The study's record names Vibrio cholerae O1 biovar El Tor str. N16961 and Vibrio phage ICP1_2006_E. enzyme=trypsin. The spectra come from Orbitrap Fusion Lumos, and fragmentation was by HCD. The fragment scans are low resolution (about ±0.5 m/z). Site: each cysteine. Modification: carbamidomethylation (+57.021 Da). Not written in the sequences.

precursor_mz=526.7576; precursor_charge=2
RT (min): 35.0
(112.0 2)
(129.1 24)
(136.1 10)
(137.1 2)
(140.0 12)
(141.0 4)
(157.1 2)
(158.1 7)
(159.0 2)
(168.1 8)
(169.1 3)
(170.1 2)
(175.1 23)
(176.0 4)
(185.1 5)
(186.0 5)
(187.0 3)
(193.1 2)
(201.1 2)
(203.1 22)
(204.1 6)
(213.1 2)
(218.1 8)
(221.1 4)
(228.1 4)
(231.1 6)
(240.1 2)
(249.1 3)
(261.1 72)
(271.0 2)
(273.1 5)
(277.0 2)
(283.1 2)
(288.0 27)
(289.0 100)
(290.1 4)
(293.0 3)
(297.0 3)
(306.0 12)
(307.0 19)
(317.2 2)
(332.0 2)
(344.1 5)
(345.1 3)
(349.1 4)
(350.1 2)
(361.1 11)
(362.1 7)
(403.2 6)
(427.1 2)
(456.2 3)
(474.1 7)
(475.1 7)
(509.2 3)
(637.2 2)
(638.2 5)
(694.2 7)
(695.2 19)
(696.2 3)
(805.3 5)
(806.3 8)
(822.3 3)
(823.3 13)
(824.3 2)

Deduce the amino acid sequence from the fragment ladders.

The neutral mass is 1051.501 Da for the 2+ precursor at m/z 526.7576.

y series, read from the C-terminus, starting from water plus a proton (19.018):
y1 175.1: +156.1 = R
y2 290.1: +115.0 = D
y3 361.1: +71.0 = A
y4 474.1: +113.0 = L/I
y5 637.2: +163.1 = Y
y6 694.2: +57.0 = G
y7 822.3: +128.1 = K/Q
Subtract the last y ion from the whole peptide (MH+): 230.2 = a gap (could be D + D, or E + T, or M + V, in either order)

What the steps support is <230.2>(K/Q)GYLADR; they leave the rest open. L is written for L/I.

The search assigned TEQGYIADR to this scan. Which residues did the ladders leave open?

- TE: calculated 230.090, observed 230.2
Whole peptide: calculated 1051.493 Da, measured 1051.501.

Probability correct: 0.99
Fragment ions:
136.1 Imm-Y
157.1 y1-H2O
175.1 y1
203.1 a2
213.1 b2-H2O
231.1 b2
273.1 y2-NH3
290.1 y2
344.1 y3-NH3
361.1 y3
456.2 y4-H2O
474.1 y4
637.2 y5
694.2 y6
805.3 y7-NH3
822.3 y7